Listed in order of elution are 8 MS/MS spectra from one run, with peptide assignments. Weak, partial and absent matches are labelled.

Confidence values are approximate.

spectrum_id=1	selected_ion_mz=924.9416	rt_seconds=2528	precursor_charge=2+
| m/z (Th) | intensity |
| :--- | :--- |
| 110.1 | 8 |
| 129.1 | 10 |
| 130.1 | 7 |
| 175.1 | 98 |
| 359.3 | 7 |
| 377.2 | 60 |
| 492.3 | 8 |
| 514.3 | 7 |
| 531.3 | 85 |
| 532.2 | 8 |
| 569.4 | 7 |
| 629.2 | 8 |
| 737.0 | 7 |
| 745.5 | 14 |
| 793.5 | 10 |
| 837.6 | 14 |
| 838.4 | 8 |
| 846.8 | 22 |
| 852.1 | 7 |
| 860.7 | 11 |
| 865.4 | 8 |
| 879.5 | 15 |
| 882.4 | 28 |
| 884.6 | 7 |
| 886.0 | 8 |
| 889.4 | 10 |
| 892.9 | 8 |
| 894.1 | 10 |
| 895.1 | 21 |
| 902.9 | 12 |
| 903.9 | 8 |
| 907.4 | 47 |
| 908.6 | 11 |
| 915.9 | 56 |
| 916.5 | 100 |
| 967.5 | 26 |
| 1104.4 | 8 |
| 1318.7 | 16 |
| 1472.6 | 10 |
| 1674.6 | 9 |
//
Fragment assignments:
y1+ +R: 175.1
y3+ +SD: 377.2
y4+ +D: 492.3
y5+ +H: 629.2
y8+ +PQI: 967.5
y9+ +H: 1104.4
y11+ +TI: 1318.7
y14++ +VC(cam)D: 846.8
b4+: 531.3
b6+ +TI: 745.5
b7+ +H: 882.4
b12+: 1472.6
b12++: 737.0
y3-H2O+: 359.3
b4-NH3+: 514.3
b7-NH3+: 865.4
a1+: 129.1
precursor-H2O++: 915.9
Imm-H: 110.1
b4+ iso1: 532.2
Rank 1: RVC(cam)DTIHPQIHDSDR 0.99
Modified residues: carbamidomethylation on C3
Chemical formula: C75H121N27O26S
Calculated mass: 1847.8697 Da
Precursor mass error: -0.6 ppm
Share of listed intensity explained: 60%
Precursor neutral mass: 1847.869 Da

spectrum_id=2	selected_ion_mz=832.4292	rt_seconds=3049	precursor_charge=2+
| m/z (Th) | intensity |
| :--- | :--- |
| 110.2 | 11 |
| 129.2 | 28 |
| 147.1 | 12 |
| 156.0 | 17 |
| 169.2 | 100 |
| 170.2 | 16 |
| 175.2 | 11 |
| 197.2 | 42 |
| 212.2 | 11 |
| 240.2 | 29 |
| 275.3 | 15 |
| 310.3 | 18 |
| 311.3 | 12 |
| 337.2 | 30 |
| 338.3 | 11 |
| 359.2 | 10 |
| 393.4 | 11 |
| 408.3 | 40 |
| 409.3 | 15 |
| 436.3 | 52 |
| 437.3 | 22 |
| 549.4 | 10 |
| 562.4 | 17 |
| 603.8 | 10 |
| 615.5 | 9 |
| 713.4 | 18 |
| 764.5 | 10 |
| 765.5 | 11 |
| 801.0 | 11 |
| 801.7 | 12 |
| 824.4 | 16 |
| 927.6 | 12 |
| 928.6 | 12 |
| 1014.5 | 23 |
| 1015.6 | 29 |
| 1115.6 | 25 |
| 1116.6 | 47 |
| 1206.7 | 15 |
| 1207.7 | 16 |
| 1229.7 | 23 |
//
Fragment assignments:
y1+ +K: 147.1
y2+ +K: 275.3
y5+ +SSI: 562.4
y7+ +SD: 764.5
y8+ +Y: 927.6
y9+ +S: 1014.5
y10+ +T: 1115.6
b2+ +(pyro)-QQ: 240.2
b3+ +P: 337.2
b4+ +V: 436.3
b5+ +L: 549.4
y1-H2O+: 129.2
a2+: 212.2
a4+: 408.3
Rank 1: (pyro)-QQPVLTSYSDSSIKK 0.99
Modified residues: cyclisation to pyroglutamate on the N-terminus
Chemical formula: C73H118N18O26
Calculated mass: 1662.8465 Da
Precursor mass error: -1.6 ppm
Share of listed intensity explained: 37%
Precursor neutral mass: 1662.844 Da

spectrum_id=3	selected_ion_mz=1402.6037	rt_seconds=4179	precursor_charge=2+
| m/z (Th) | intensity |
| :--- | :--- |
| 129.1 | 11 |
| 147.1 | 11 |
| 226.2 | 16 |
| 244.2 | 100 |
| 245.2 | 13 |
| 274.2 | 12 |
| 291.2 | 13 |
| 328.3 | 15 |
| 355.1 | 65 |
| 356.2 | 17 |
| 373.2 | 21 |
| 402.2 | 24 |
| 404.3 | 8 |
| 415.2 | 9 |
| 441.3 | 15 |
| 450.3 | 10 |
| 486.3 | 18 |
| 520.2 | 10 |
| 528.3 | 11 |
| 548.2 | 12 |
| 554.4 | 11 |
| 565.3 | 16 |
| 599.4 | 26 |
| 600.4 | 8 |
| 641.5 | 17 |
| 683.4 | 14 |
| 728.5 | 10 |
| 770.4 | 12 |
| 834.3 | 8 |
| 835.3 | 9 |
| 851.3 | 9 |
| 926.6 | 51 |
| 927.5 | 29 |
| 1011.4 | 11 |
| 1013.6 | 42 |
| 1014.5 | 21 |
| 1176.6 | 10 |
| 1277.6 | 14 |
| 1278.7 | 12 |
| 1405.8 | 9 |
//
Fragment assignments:
y1+ +K: 147.1
y2+ +P: 244.2
y3+ +E: 373.2
y4+ +I: 486.3
y5+ +L: 599.4
y6+ +E: 728.5
y8+ +PT: 926.6
y9+ +S: 1013.6
y10+ +Y: 1176.6
y11+ +T: 1277.6
y13+ +GA: 1405.8
b3+ +SAD: 274.2
b4+ +Q: 402.2
b5+ +Y: 565.3
b8+ +GDN: 851.3
b9+ +C(cam): 1011.4
y1-H2O+: 129.1
y2-H2O+: 226.2
y3-H2O+: 355.1
b5-NH3+: 548.2
b8-NH3+: 834.3
y5+ iso1: 600.4
y8+ iso1: 927.5
y9+ iso1: 1014.5
y11+ iso1: 1278.7
Rank 1: SADQYGDNC(cam)EVC(cam)GATYSPTELIEPK 0.99
Modified residues: carbamidomethylation on C9 and carbamidomethylation on C12
Chemical formula: C117H178N30O46S2
Calculated mass: 2803.1953 Da
Precursor mass error: -0.9 ppm
Share of listed intensity explained: 75%
Precursor neutral mass: 2803.193 Da

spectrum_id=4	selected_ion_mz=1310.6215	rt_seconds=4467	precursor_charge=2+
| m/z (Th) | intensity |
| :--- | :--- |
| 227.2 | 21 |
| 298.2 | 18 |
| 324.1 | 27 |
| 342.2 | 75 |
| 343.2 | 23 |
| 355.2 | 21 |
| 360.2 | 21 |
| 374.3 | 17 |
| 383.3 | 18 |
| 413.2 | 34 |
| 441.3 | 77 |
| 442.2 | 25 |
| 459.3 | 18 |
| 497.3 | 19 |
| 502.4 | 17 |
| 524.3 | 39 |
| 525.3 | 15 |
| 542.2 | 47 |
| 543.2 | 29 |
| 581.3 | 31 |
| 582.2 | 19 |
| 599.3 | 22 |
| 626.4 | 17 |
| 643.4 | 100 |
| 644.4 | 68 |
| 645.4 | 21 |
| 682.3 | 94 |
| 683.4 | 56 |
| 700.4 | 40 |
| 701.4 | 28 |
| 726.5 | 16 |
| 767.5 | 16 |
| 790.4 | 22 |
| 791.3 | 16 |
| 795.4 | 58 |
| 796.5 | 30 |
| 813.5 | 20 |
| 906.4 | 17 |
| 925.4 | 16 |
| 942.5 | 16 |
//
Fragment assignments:
y3+ +NIK: 374.3
y6+ +PGD: 643.4
y7+ +M(ox): 790.4
b3+ +(ac)-TTD: 360.2
b4+ +V: 459.3
y6-NH3+: 626.4
b2-H2O+: 227.2
b3-H2O+: 342.2
b4-H2O+: 441.3
b5-H2O+: 542.2
b6-H2O+: 599.3
b7-H2O+: 700.4
b8-H2O+: 813.5
b9-H2O+: 942.5
b4-H2O+ iso1: 442.2
Rank 1: (ac)-TTDVTGTIELPEGVEM(ox)VM(ox)PGDNIK 0.60 / anything else 0.40
Precursor neutral mass: 2619.228 Da

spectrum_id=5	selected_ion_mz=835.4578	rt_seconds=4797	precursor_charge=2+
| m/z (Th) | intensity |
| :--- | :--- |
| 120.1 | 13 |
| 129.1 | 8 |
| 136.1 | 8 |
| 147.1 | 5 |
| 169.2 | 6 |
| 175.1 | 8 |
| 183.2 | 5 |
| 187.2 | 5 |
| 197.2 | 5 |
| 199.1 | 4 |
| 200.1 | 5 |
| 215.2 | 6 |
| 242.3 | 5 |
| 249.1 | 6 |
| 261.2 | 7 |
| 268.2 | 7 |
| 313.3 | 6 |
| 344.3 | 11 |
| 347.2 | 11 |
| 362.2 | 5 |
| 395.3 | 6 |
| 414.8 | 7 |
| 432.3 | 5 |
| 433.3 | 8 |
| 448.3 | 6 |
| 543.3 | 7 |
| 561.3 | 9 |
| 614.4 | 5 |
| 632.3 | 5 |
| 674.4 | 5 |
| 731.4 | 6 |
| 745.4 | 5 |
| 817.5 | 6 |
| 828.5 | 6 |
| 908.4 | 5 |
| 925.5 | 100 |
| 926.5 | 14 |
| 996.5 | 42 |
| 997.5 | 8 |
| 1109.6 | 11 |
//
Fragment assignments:
y1+ +R: 175.1
y7+: 731.4
y8+ +P: 828.5
y8++: 414.8
y9+ +P: 925.5
y10+ +A: 996.5
y11+ +I: 1109.6
b2+ +LT: 215.2
b3+ +F: 362.2
b4+ +A: 433.3
b5+ +Q: 561.3
b6+ +I: 674.4
b7+ +A: 745.4
y9-NH3+: 908.4
b2-H2O+: 197.2
b3-H2O+: 344.3
b5-H2O+: 543.3
a2+: 187.2
Imm-F: 120.1
y9+ iso1: 926.5
y10+ iso1: 997.5
Rank 1: LTFAQIAPPPGSMALR 0.99
Modified residues: none
Chemical formula: C76H124N20O20S
Calculated mass: 1668.9021 Da
Precursor mass error: -0.7 ppm
Share of listed intensity explained: 72%
Precursor neutral mass: 1668.901 Da

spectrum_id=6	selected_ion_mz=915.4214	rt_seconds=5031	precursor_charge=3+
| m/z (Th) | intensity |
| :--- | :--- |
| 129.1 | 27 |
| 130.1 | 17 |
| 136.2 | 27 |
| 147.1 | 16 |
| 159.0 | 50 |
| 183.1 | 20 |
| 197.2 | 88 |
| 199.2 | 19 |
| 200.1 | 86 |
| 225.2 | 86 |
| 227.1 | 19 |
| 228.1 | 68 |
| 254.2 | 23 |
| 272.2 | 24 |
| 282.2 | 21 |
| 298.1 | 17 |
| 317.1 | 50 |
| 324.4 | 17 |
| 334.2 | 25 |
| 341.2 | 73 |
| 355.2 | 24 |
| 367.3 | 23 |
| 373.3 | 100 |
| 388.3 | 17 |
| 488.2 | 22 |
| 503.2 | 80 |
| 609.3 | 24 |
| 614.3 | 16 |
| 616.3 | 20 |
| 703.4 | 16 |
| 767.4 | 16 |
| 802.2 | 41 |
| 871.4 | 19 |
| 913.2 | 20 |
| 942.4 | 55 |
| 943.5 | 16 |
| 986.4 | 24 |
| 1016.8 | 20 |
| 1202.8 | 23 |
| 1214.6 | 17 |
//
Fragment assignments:
y1+ +K: 147.1
y3+ +PE: 373.3
y4+ +D: 488.2
y7+ +YGY: 871.4
y8+ +D: 986.4
y10++ +IK: 614.3
y20++: 1202.8
y20+++: 802.2
b2+ +NL: 228.1
b3+ +I: 341.2
b7+: 767.4
y1-H2O+: 129.1
a2+: 200.1
y3-H2O+ or y6++: 355.2
Imm-Y: 136.2
Imm-W: 159.0
Rank 1: NLIPPTMWGYNDDIKDYGYDPEK 0.85 / anything else 0.15
Modified residues: none
Chemical formula: C125H178N28O40S
Calculated mass: 2743.2476 Da
Precursor mass error: -1.9 ppm
Share of listed intensity explained: 46%
Precursor neutral mass: 2743.242 Da

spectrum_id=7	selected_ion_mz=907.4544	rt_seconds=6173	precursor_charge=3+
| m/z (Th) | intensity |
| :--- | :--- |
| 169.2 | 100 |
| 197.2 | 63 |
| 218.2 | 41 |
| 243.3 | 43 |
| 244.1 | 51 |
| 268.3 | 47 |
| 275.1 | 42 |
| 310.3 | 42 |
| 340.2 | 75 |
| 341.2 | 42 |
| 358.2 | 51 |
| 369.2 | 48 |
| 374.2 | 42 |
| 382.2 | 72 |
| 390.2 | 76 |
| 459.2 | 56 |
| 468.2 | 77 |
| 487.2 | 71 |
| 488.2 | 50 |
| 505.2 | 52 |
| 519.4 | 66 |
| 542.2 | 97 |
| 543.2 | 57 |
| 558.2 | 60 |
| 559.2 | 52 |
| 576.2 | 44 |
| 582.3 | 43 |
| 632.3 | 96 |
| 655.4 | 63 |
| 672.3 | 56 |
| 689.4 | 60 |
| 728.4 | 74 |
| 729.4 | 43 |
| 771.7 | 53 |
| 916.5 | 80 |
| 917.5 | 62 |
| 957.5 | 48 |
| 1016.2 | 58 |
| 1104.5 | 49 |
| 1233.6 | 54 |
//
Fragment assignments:
y12++: 689.4
b5+: 576.2
b12++: 672.3
Rank 1: EYVALGM(ox)KSNFSLFDDTDQVALLK 0.85 / anything else 0.15
Modified residues: oxidation on M7
Chemical formula: C122H190N28O40S
Calculated mass: 2719.3415 Da
Precursor mass error: -0.0 ppm
Share of listed intensity explained: 7%
Precursor neutral mass: 2719.341 Da

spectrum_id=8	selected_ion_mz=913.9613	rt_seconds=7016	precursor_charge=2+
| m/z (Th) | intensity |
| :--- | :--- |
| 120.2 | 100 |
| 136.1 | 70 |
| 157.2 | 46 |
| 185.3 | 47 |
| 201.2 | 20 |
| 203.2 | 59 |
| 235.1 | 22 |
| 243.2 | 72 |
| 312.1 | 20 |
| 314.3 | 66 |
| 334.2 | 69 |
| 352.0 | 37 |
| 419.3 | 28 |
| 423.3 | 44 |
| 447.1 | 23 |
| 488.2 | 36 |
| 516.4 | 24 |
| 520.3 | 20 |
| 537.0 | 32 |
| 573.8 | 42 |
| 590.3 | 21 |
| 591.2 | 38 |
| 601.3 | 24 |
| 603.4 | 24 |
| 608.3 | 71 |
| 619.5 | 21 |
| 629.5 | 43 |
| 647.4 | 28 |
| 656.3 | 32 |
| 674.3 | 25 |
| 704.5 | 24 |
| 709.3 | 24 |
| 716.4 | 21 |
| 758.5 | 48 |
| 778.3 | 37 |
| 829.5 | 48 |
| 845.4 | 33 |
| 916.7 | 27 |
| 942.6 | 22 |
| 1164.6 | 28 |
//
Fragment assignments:
y2+ +LA: 203.2
y5+ +LEA: 516.4
b4+: 423.3
b6+ +NA: 608.3
b7+ +T: 709.3
b12+: 1164.6
y2-H2O+: 185.3
y9-H2O+: 916.7
b3-H2O+: 334.2
b5-NH3+: 520.3
b6-H2O+: 590.3
b6-NH3+: 591.2
b8-H2O+: 778.3
Imm-F: 120.2
Imm-Y: 136.1
Rank 1: STYANATSPLTGFLEALA 0.90
Modified residues: none
Chemical formula: C82H127N19O28
Calculated mass: 1825.9098 Da
Precursor mass error: -1.0 ppm
Share of listed intensity explained: 45%
Precursor neutral mass: 1825.908 Da

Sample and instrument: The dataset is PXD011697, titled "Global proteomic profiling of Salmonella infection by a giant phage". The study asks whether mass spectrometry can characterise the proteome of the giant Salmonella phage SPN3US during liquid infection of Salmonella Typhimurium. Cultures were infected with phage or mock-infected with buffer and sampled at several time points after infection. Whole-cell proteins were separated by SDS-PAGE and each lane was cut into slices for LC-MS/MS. Sample conditions: organism: Salmonella enterica serovar Typhimurium; material: cells; medium: M9CA medium with glucose. Protease used: trypsin. Instrument for these spectra: Orbitrap Fusion Lumos. MS2 resolution: low (0.5 m/z tolerance).